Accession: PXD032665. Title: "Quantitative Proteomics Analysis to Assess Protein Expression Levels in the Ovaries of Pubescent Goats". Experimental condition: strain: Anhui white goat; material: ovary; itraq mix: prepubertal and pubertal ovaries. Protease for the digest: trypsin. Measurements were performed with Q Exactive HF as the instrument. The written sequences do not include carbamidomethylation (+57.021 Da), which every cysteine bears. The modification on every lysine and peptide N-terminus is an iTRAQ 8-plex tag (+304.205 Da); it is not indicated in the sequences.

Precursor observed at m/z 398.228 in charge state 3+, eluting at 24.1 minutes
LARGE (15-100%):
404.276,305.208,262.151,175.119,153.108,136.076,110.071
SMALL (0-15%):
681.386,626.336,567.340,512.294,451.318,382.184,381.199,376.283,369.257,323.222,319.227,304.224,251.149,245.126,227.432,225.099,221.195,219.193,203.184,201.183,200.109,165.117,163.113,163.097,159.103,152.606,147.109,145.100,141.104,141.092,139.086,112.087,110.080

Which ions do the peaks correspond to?
175.119 (y(1)), 262.151 (y(2)), 200.109 (y(3)++), 512.294 (y(4)), 626.336 (y(5)), 404.276 (b(1)), 567.340 (b(2)), 681.386 (b(3)), 245.126 (y(2)-NH3), 381.199 (y(3)-H2O), 382.184 (y(3)-NH3), 376.283 (a(1)), 225.099 (HS internal), 251.149 (IH internal), 110.071 (H immonium), 112.087 (R-NH3 immonium), 136.076 (Y immonium)

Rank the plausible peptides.
VYNIHSR
Certainty: confident
Not ruled out: none in contention

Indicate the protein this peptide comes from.
Membrane protein BRI3 (A0A8C2PNW9), residues 99 to 105 (shared; other genes: 3).

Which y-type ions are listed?
y1, y2, y3, y4 and y5.